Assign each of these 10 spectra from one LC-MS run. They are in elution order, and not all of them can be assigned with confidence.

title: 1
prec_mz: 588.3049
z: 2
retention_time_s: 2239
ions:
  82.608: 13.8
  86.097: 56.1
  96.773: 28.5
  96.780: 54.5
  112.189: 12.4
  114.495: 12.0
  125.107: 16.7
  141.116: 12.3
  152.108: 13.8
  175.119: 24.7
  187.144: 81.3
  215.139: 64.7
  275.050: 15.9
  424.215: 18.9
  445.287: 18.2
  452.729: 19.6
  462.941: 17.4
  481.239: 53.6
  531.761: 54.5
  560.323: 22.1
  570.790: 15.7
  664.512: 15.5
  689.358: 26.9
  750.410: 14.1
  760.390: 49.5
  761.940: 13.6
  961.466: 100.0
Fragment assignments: 175.119 (y1 +R), 445.287 (y4 +AAK), 560.323 (y5 +D), 689.358 (y6 +E), 760.390 (y7 +A), 424.215 (y8 2+ +S), 452.729 (y9 2+ +G), 961.466 (y10 +G), 481.239 (y10 2+), 531.761 (y11 2+ +T), 215.139 (b2 +LT), 187.144 (a2), 86.097 (Imm-L/I)
Best candidate: LTGGSAEDAAKR
Conf.: 99%
Molecular formula: C47H82N16O19 | Protein: 2-dehydro-3-deoxygluconokinase (kdgK, P37647)

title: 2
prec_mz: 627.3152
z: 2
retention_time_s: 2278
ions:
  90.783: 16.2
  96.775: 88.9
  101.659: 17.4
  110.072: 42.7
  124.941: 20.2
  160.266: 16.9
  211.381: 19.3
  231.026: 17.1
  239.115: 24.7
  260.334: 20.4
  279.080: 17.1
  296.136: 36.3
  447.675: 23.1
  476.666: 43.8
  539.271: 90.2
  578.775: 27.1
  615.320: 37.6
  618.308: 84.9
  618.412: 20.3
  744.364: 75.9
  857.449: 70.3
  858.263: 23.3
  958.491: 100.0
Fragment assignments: 615.320 (y5), 744.364 (y6 +E), 857.449 (y7 +L), 958.491 (y8 +T), 296.136 (b3 +GTH), 539.271 (y9-H2O 2+), 618.308 (p-H2O 2+), 239.115 (int(TH)), 110.072 (Imm-H)
Best candidate: GTHTLESQPQR
Conf.: 90%
Molecular formula: C51H84N18O19 | Protein: Ferric enterobactin-binding periplasmic protein FepB (fepB, P0AEL6)

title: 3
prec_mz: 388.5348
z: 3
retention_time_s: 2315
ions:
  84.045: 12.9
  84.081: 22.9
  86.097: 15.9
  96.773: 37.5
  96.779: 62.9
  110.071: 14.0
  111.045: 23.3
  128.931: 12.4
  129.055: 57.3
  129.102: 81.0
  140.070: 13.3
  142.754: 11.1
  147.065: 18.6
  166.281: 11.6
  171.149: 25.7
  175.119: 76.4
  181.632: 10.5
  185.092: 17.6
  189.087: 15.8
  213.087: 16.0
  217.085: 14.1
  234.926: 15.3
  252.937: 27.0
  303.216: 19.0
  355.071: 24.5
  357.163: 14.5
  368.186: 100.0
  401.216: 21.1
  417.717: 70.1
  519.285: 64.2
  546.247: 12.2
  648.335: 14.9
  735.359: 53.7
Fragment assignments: 175.119 (y1 +R), 303.216 (y2 +K), 519.285 (y4 +SE), 648.335 (y5 +E), 735.359 (y6 +S), 368.186 (y6 2+), 417.717 (y7 2+ +V), 213.087 (b2-H2O), 84.045 (Imm-E-H2O), 84.081 (Imm-K-NH3)
Best candidate: ETVVSESEKR
Conf.: 99%
Molecular formula: C47H82N14O20 | Protein: Aminodeoxychorismate synthase component 1 (pabB, P05041)

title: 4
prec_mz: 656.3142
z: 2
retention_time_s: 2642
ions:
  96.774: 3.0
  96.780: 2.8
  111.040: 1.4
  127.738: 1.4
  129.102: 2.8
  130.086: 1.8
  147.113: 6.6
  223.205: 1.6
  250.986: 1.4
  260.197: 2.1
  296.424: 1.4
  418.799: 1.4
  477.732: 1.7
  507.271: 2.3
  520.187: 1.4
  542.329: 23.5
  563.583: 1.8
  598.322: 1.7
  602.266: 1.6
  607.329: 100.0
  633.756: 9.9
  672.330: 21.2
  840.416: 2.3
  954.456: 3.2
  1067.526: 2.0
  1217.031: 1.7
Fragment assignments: none made
Best candidate: none found

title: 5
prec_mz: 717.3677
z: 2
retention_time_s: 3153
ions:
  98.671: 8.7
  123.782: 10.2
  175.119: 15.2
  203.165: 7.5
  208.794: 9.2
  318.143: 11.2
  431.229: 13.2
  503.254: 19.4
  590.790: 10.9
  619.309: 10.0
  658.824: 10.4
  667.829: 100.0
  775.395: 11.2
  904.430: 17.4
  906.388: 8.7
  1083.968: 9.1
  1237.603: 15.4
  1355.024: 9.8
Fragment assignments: none made
Best candidate: unknown

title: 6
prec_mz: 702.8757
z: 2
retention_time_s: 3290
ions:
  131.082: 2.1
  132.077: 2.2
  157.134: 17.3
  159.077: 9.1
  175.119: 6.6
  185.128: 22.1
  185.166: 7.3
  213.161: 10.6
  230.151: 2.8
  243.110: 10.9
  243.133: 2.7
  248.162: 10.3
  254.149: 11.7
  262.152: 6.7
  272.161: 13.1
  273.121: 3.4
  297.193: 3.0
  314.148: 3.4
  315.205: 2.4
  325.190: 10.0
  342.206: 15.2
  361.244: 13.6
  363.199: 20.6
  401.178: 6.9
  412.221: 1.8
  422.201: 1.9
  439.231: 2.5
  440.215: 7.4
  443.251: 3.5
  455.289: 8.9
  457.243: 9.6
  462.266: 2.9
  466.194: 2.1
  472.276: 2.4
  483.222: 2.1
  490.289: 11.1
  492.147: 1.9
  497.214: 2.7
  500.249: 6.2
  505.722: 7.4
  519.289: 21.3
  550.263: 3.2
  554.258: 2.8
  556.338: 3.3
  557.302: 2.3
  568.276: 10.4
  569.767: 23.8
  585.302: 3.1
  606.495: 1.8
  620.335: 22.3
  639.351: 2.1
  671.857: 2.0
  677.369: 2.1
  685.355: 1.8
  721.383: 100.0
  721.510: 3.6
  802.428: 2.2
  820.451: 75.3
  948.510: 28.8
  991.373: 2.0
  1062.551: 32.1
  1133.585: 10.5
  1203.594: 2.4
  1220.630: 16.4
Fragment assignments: 175.119 (y1 +R), 262.152 (y2 +S), 363.199 (y3 +T), 462.266 (y4 +V), 519.289 (y5 +G), 620.335 (y6 +T), 721.383 (y7 +T), 820.451 (y8 +V), 948.510 (y9 +Q), 1062.551 (y10 +N), 1133.585 (y11 +A), 1220.630 (y12 +S), 185.128 (b2 +IA), 272.161 (b3 +S), 457.243 (b5 +AN), 585.302 (b6 +Q), 1203.594 (y12-NH3), 254.149 (b3-H2O), 325.190 (b4-H2O), 439.231 (b5-H2O), 440.215 (b5-NH3), 568.276 (b6-NH3), 157.134 (a2), 557.302 (a6), 131.082 (int(AS-CO)), 159.077 (int(AS)), 243.110 (int(NQ)), 273.121 (int(SAN)), 314.148 (int(ANQ)), 401.178 (int(SANQ))
Best candidate: IASANQVTTGVTSR
Conf.: 99%
Molecular formula: C57H101N19O22 | Protein: LPS-assembly protein LptD (lptD, Q8XA13)

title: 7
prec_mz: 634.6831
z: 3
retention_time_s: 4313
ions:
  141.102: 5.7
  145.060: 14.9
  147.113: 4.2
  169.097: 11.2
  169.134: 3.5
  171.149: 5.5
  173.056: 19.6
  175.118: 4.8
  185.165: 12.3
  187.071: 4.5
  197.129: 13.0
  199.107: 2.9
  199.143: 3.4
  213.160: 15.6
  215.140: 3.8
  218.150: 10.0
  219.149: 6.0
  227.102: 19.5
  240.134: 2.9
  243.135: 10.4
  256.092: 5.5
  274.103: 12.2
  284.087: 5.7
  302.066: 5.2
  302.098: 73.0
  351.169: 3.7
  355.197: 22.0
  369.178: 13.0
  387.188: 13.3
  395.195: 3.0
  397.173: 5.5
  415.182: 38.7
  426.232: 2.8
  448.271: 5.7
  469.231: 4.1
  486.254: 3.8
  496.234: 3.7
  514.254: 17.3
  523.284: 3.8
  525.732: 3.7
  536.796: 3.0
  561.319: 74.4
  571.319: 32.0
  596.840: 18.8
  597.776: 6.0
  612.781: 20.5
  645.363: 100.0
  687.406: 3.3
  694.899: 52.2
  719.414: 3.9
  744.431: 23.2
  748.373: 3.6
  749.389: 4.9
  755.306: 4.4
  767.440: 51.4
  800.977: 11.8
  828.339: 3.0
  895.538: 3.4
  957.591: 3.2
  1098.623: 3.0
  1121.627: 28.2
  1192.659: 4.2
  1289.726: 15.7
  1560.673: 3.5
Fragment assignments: none made
Best candidate: no peptide assigned

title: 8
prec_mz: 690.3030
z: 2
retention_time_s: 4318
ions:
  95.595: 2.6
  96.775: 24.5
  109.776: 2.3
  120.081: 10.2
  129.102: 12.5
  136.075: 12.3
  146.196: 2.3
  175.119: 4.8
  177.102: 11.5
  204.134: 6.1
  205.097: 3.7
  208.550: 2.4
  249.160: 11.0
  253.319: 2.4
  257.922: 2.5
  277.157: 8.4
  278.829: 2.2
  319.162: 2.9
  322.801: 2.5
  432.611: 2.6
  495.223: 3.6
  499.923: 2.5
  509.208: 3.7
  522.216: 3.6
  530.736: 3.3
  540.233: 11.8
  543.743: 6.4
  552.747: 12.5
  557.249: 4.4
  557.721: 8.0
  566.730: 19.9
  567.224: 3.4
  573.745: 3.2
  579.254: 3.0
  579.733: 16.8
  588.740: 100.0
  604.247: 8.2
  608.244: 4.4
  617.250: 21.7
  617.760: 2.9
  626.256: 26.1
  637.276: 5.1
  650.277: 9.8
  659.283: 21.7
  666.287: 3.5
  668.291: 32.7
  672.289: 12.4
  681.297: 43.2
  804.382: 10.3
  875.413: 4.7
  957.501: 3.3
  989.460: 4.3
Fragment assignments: none made
Best candidate: none found

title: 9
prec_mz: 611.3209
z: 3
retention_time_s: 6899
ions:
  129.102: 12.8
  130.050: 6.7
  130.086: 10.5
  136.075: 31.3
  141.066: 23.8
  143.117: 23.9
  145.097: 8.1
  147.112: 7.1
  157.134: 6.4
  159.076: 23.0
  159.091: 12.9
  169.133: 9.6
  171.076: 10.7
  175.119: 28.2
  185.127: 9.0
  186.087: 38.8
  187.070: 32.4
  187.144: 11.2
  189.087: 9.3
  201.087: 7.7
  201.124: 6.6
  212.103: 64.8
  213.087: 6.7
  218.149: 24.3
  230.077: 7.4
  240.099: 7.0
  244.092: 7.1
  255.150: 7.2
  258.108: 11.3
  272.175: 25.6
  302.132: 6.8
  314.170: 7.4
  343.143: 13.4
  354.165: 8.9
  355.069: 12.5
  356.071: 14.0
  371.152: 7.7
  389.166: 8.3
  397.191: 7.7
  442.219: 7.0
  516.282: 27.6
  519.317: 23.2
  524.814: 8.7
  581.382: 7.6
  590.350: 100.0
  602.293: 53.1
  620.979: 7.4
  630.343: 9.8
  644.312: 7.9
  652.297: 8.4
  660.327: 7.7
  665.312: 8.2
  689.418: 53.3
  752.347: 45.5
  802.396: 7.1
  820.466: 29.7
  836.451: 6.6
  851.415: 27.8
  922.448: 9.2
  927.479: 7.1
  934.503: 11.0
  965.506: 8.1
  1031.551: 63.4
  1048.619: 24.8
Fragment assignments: 147.112 (y1 +K), 218.149 (y2 +A), 519.317 (y5 +TSL), 590.350 (y6 +A), 689.418 (y7 +V), 820.466 (y8 +M), 934.503 (y9 +N), 1031.551 (y10 +P), 516.282 (y10 2+), 187.070 (b2 +GE), 129.102 (y1-H2O), 130.086 (y1-NH3), 201.124 (y2-NH3), 159.076 (a2), 302.132 (int(TEA)), 314.170 (int(EAL)), 343.143 (int(PNM)), 389.166 (int(STEA))
Best candidate: GESTEALLPNMVATSLAK
Conf.: 99%
Molecular formula: C78H134N20O28S | Protein: Glycine--tRNA ligase beta subunit (glyS, P67031)

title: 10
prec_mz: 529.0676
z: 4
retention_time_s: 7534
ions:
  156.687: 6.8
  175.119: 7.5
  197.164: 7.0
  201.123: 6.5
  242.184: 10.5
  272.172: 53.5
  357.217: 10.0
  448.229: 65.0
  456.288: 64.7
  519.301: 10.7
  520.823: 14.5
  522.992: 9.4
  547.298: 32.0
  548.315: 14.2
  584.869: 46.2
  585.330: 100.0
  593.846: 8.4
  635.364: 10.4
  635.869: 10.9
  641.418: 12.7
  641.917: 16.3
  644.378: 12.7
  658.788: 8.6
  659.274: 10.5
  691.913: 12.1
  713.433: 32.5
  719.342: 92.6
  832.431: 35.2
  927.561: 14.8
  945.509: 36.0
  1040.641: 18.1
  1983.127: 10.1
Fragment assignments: none made
Best candidate: unknown

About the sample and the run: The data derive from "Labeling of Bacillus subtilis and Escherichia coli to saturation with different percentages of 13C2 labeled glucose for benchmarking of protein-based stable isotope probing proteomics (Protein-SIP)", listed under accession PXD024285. Organisms in this study: Escherichia coli and Bacillus subtilis subsp. subtilis 6051-HGW. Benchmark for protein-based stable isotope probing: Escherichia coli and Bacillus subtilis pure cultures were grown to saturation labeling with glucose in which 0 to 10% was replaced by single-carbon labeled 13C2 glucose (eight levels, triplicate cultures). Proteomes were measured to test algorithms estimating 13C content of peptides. Cell pellets lysed in SDS/DTT buffer at 95 °C, FASP tryptic digestion; 400-800 ng peptides on C18 precolumn and 50 cm PepMap C18 column, 140 min gradient, Q Exactive Plus, MS1 resolution 70,000, data-dependent MS/MS. Recorded for this sample: strain: K12; material: cells; medium: M9 minimal medium with glucose; treatment: glucose-2-13C labeling; dose: 0% 13C2 glucose (natural abundance). The digest was prepared with trypsin. The peptide ions were fragmented by HCD; the mass spectrometer was Q Exactive Plus.